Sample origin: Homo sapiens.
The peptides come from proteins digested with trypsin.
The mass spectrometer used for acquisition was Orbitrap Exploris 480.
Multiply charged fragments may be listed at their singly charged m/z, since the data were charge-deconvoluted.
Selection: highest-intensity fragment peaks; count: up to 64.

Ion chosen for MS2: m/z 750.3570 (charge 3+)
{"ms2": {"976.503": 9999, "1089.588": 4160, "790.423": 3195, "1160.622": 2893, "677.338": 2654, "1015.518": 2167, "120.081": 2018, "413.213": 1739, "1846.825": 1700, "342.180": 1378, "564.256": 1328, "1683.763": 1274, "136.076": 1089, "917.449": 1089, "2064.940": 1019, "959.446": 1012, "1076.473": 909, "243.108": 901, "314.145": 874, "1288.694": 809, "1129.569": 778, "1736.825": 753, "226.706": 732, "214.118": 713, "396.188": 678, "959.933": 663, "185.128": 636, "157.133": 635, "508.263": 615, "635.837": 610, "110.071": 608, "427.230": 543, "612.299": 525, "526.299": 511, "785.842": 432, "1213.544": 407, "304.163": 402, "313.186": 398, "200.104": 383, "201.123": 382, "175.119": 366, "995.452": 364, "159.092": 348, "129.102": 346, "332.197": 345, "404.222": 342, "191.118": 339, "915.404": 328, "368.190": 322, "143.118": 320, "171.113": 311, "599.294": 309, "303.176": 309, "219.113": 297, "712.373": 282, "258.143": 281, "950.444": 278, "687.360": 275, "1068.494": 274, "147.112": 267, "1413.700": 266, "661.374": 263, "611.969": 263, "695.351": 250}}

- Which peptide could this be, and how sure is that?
  LAFAYLEDLHSEFDEQHGK (prob. 99%)

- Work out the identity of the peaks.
  110.071,imm H
120.081,imm F
129.102,y1-H2O
136.076,imm Y
147.112,y1
157.133,a2
185.128,b2
332.197,b3
661.374,b6-H2O
695.351,b12++
785.842,y13++
790.423,b7-H2O
915.404,y15-NH3++
950.444,y16-H2O++
959.446,y16++
1068.494,y18++
1076.473,y9
1213.544,y10
1683.763,y14
1846.825,y15
2064.940,y17

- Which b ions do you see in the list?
  b2, b3 and b12.

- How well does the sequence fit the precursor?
  The calculated m/z comes out at 750.3552, for an error of +2.4 ppm.

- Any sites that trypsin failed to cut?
  No missed cleavages.

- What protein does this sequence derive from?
  Vesicle-trafficking protein SEC22b (SEC22B, O75396), residues 83 to 101.